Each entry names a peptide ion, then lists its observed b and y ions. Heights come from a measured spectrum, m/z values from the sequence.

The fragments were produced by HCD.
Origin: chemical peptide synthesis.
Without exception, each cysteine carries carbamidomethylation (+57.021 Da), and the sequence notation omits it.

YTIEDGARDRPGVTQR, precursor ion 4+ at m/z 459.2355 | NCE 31
175.119; 8 (y1)
265.118; 8 (b2)
329.188; 2 (y6(2+))
385.883; 1 (y10(3+))
404.225; 2 (y3)
404.890; 68 (y11(3+))
407.238; 9 (y7(2+))
443.232; 53 (y12(3+))
464.752; 6 (y8(2+))
486.247; 37 (y13(3+))
523.941; 85 (y14(3+))
557.624; 100 (y15(3+))
560.315; 2 (y5)
578.321; 4 (y10(2+))
606.831; 3 (y11(2+))
657.368; 8 (y6)
664.345; 8 (y12(2+))
728.866; 4 (y13(2+))

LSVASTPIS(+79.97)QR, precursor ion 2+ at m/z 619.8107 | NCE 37
175.119; 39 (y1)
201.123; 100 (b2)
300.192; 24 (b3)
303.178; 45 (y2)
340.660; 26 (y5(2+))
371.229; 15 (b4)
470.176; 10 (y3)
680.313; 50 (y5)
781.360; 13 (y6)
868.392; 21 (y7)
939.430; 20 (y8)
1038.498; 4 (y9)

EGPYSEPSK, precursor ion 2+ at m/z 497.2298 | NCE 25
147.113; 5 (y1)
187.071; 3 (b2)
234.145; 4 (y2)
331.198; 43 (y3)
404.198; 100 (y7(2+))
432.709; 9 (y8(2+))
460.240; 28 (y4)
547.272; 86 (y5)
710.336; 13 (y6)
807.388; 7 (y7)
864.410; 2 (y8)

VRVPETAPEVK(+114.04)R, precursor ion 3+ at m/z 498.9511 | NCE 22
341.698; 5 (b6(2+))
371.714; 100 (y5(2+))
377.216; 12 (b7(2+))
407.233; 6 (y6(2+))
417.257; 2 (y2)
425.743; 1 (b8(2+))
516.325; 5 (y3)
581.341; 5 (b5)
645.368; 5 (y4)
682.388; 15 (b6)
742.421; 54 (y5)
753.425; 47 (b7)
813.458; 1 (y6)

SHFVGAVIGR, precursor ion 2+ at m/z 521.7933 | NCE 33
175.119; 6 (y1)
225.098; 100 (b2)
232.140; 3 (y2)
345.224; 3 (y3)
372.167; 47 (b3)
444.293; 3 (y4)
471.235; 5 (b4)
478.277; 14 (y9(2+))
515.330; 5 (y5)
572.352; 46 (y6)
599.294; 2 (b6)
671.420; 56 (y7)
698.362; 1 (b7)
818.488; 95 (y8)